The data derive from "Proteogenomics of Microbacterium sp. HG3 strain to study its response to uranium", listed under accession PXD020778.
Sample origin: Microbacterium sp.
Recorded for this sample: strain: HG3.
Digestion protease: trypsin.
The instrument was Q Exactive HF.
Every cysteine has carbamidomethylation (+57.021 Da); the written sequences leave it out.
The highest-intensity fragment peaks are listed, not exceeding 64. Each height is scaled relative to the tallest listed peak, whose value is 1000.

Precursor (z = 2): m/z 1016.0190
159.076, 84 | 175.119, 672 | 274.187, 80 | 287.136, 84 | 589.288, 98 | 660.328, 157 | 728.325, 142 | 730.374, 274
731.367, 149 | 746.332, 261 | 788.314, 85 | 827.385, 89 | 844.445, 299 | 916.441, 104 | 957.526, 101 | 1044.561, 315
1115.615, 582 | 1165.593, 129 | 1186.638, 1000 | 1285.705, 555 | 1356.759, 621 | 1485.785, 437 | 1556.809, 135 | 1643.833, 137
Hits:
* TGQTSAEAVAASLALAEVADR, 0.98
Theoretical neutral mass: 2030.0280 Da; Mass error: -2.2 ppm; Share of listed intensity explained: 89%; Cleavages seen: 15 of 20; Stretches of unproven order: T1-G2, A14-L15, E17-D20
Fragment ions: 175.119 y1 | 589.288 y5 | 660.328 y6 | 844.445 y8 | 957.526 y9 | 1044.561 y10 | 1115.615 y11 | 1186.638 y12 | 1285.705 y13 | 1356.759 y14 | 1485.785 y15 | 1556.809 y16 | 1643.833 y17 | 159.076 b2 | 287.136 b3 | 746.332 b8 | 916.441 b10 | 728.325 b8-H2O | 827.385 b9-H2O